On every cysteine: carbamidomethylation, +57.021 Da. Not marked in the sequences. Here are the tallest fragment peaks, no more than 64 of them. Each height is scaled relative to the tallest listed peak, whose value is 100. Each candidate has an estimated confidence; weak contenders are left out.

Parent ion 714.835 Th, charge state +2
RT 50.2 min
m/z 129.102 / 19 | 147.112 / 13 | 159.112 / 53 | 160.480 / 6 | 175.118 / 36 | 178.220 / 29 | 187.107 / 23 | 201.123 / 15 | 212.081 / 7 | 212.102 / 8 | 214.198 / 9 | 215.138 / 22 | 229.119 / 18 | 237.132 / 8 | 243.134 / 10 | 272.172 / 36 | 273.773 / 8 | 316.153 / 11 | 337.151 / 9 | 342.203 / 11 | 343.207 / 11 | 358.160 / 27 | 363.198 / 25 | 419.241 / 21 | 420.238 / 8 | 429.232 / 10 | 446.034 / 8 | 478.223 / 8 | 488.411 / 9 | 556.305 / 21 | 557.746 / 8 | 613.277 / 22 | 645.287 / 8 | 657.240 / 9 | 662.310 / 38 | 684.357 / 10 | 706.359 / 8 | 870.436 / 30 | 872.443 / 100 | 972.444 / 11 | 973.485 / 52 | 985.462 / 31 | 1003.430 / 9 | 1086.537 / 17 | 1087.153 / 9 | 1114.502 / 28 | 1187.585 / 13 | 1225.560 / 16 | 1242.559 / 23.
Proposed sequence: SVQEDWQHFPR
Match confidence: 0.99
Elemental formula: C64H89N19O19
Share of listed intensity explained: 39%
Bond coverage: 9 of 10
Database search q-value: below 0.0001
Source protein: Rho guanine nucleotide exchange factor 12 (ARHGEF12, Q9NZN5)
Measured neutral mass: 1427.655 Da
Residues the ladder does not order: S1-V2
What each peak is: 159.112 (a2), 175.118 (y1), 187.107 (b2), 272.172 (y2), 419.241 (y3), 556.305 (y4), 613.277 (y9-NH3^2), 662.310 (y10-H2O^2), 684.357 (y5), 870.436 (y6), 985.462 (y7), 1114.502 (y8), 1242.559 (y9)
Further peaks fit a co-eluting peptide: IEDVTPIPSDSTR/2 at m/z 715.36, with 243.134 (b2), 358.160 (b3), 363.198 (y3), 478.223 (y4), 872.443 (y8), 1187.585 (y11)

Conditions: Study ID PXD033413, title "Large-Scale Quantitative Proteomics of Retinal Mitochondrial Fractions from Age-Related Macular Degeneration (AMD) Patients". Species of origin: Homo sapiens. Recorded for this sample: material: retinal pigment epithelium, organelle-enriched fraction; clinical group: early AMD (Minnesota Grading System stage 2). Digested with trypsin. Data were collected on Orbitrap Fusion Lumos.